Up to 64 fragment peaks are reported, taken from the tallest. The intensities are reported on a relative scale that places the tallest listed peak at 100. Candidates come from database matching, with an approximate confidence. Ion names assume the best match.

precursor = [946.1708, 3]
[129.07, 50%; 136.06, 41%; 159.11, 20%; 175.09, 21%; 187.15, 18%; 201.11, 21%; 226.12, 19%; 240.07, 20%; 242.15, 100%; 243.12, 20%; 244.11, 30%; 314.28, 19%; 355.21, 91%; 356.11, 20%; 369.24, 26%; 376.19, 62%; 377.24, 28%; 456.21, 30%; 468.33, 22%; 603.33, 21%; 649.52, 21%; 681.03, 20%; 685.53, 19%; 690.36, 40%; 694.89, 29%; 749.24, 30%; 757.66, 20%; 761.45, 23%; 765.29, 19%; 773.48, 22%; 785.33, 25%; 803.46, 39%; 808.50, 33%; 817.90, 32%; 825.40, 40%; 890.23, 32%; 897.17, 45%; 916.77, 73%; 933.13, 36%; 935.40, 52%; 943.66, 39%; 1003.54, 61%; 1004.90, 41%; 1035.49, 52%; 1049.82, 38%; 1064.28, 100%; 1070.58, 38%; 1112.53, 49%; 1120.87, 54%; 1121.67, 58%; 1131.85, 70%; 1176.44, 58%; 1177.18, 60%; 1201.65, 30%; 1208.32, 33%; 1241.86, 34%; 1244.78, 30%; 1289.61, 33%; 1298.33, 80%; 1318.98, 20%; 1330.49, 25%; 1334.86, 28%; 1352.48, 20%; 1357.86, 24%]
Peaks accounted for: 175.09 = y1, 369.24 = y3, 456.21 = y4, 603.33 = y5, 690.36 = y6, 803.46 = y7, 1003.54 = y9, 1244.78 = y11, 1035.49 = y20++, 1064.28 = y21++, 1120.87 = y22++, 1241.86 = y24++, 1298.33 = y25++, 242.15 = b2, 355.21 = b3, 468.33 = b4, 761.45 = b15++, 785.33 = y7-H2O, 356.11 = b3 isotope
ID: LQLLQNGPAAEEGLSALQSILSFSHGR
Probability: 99%
Modified residues: none; Chemical formula: C124H202N36O40; Theoretical neutral mass: 2835.4879 Da; Protein: Zinc finger homeobox protein 2 (Zfhx2, Q2MHN3); Position in protein: 897-923; Species: Mus musculus; Order not fixed by the main ion series: L1-Q2, P8-S15, L17-Q18, S19-I20, H25-G26

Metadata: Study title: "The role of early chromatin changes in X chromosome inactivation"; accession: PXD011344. Sample origin: Mus musculus. Recorded for this sample: strain: TX1072 female embryonic stem cell line or derived clone; material: embryonic stem cell nuclear extract; extract: anti-FLAG immunoprecipitation, on-bead digest. Digest: trypsin. Setup: Orbitrap Fusion, HCD. MS2 resolution: low (0.5 m/z tolerance).